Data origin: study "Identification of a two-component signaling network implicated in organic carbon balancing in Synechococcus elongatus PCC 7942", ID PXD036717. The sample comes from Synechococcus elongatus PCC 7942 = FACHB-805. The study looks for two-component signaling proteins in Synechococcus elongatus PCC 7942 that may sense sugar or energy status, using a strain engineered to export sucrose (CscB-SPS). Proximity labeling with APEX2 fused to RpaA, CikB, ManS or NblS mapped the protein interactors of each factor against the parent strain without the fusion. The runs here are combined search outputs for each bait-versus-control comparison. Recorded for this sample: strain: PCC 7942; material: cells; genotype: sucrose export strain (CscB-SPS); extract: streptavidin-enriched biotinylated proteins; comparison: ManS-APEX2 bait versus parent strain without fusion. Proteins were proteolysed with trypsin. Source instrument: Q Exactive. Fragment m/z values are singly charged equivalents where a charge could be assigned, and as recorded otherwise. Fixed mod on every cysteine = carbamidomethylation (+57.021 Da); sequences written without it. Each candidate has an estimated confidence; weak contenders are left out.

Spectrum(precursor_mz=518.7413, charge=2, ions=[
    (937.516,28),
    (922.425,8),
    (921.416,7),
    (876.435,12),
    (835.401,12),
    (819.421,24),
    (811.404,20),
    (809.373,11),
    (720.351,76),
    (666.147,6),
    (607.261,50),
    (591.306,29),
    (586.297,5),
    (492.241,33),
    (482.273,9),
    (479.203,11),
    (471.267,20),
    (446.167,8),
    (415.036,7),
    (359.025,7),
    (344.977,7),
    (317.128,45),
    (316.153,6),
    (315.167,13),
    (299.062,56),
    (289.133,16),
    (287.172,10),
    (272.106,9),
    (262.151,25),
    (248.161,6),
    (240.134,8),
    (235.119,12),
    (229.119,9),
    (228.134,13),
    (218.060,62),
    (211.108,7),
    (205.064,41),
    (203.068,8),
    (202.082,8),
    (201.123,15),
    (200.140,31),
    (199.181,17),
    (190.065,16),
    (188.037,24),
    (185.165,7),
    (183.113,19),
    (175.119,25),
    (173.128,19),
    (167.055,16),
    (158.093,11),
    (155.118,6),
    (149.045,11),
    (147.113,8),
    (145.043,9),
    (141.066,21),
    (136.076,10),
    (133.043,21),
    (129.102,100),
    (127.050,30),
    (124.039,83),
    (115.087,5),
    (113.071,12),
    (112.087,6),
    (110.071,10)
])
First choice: CGVEVTESR
Certainty: 0.99
Modified residues: only the fixed ones; Elemental formula: C40H69N13O17S; Calculated monoisotopic mass: 1035.4655 Da; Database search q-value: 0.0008; Protein: DNA-directed RNA polymerase subunit gamma (rpoC1, P42079); Protein positions: 88-96; Protein's organism: Synechococcus elongatus; Order not fixed by the main ion series: T6-E7
Matched peaks: {"112.087": "imm(R-NH3)", "133.043": "a1", "158.093": "y1-NH3", "175.119": "y1", "190.065": "a2", "218.060": "b2", "262.151": "y2", "289.133": "a3", "317.128": "b3", "446.167": "b4", "492.241": "y4", "591.306": "y5", "720.351": "y6", "819.421": "y7", "876.435": "y8"}